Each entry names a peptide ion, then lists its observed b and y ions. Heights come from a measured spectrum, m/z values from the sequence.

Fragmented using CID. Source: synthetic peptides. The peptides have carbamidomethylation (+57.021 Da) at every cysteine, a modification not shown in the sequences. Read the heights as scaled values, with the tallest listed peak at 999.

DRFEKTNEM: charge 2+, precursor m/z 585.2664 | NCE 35
272.135 [80] [b2+]; 279.101 [40] [y2+]; 376.168 [50] [y6++]; 389.198 [20] [b6++]; 393.144 [60] [y3+]; 419.204 [70] [b3+]
446.220 [70] [b7++]; 449.702 [20] [y7++]; 494.192 [110] [y4+]; 510.741 [380] [b8++]; 527.753 [999] [y8++]; 548.246 [500] [b4+]
622.286 [110] [y5+]; 676.341 [350] [b5+]; 751.329 [30] [y6+]; 777.389 [80] [b6+]; 891.432 [100] [b7+]; 898.398 [70] [y7+]
1020.474 [20] [b8+]

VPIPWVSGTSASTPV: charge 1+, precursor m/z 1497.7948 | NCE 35
593.345 [102] [b5+]; 692.413 [119] [b6+]; 779.445 [34] [b7+]; 806.389 [85] [y9+]; 836.466 [68] [b8+]; 905.457 [17] [y10+]
937.514 [85] [b9+]; 1024.546 [68] [b10+]; 1095.583 [491] [b11+]; 1182.615 [169] [b12+]; 1188.589 [762] [y12+]; 1283.663 [999] [b13+]
1301.674 [85] [y13+]; 1380.716 [51] [b14+]; 1398.726 [51] [y14+]

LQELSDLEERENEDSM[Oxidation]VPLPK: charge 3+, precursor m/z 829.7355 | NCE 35
242.150 [20] [b2+]; 357.250 [20] [y3+]; 371.193 [60] [b3+]; 454.302 [80] [y4+]; 484.277 [30] [b4+]; 516.258 [10] [y9++]
553.371 [70] [y5+]; 571.309 [30] [b5+]; 573.279 [40] [y10++]; 637.800 [30] [y11++]; 671.828 [50] [b11++]; 686.336 [50] [b6+]
700.406 [50] [y6+]; 715.851 [110] [y12++]; 728.849 [40] [b12++]; 780.372 [190] [y13++]; 787.438 [90] [y7+]; 793.371 [160] [b13++]
799.420 [200] [b7+]; 844.893 [50] [y14++]; 850.884 [40] [b14++]; 894.400 [30] [b15++]; 901.435 [80] [y15++]; 902.465 [150] [y8+]
928.462 [40] [b8+]; 958.949 [140] [y16++]; 967.918 [20] [b16++]; 1002.465 [260] [y17++]; 1017.452 [170] [b17++]; 1031.508 [30] [y9+]
1057.505 [40] [b9+]; 1059.007 [300] [y18++]; 1065.978 [30] [b18++]; 1122.521 [90] [b19++]; 1123.528 [999] [y19++]; 1145.551 [20] [y10+]
1171.047 [20] [b20++]; 1187.558 [20] [y20++]; 1274.593 [20] [y11+]

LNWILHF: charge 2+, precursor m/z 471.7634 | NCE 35
166.086 [130] [y1+]; 228.134 [460] [b2+]; 303.145 [130] [y2+]; 358.200 [200] [y5++]; 389.224 [440] [b6++]; 414.214 [260] [b3+]
415.221 [130] [y6++]; 416.229 [370] [y3+]; 527.298 [60] [b4+]; 529.313 [490] [y4+]; 640.382 [60] [b5+]; 715.393 [999] [y5+]
777.441 [130] [b6+]; 829.436 [140] [y6+]

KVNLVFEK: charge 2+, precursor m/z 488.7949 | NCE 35
147.113 [64] [y1+]; 228.171 [64] [b2+]; 276.155 [42] [y2+]; 423.224 [213] [y3+]; 455.298 [42] [b4+]; 522.292 [149] [y4+]
554.366 [128] [b5+]; 635.376 [106] [y5+]; 701.434 [149] [b6+]; 749.419 [893] [y6+]; 830.477 [340] [b7+]; 848.488 [999] [y7+]

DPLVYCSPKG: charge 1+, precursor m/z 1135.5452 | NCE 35
425.239 [20] [b4+]; 548.250 [40] [y5+]; 588.303 [40] [b5+]; 711.313 [100] [y6+]; 748.333 [50] [b6+]; 810.381 [60] [y7+]
835.365 [110] [b7+]; 923.466 [30] [y8+]; 1020.518 [999] [y9+]; 1060.513 [10] [b9+]

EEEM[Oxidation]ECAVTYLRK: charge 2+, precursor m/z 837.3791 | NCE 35
303.214 [111] [y2+]; 388.135 [111] [b3+]; 390.242 [37] [y6++]; 416.298 [240] [y3+]; 505.776 [74] [y8++]; 535.170 [130] [b4+]
579.361 [222] [y4+]; 643.815 [370] [y10++]; 664.213 [74] [b5+]; 680.409 [999] [y5+]; 708.336 [426] [y11++]; 764.326 [111] [b12++]
772.858 [92] [y12++]; 779.477 [240] [y6+]; 850.515 [204] [y7+]; 895.281 [37] [b7+]; 994.349 [92] [b8+]; 1010.545 [259] [y8+]
1095.397 [37] [b9+]; 1139.588 [278] [y9+]; 1286.623 [55] [y10+]; 1371.544 [37] [b11+]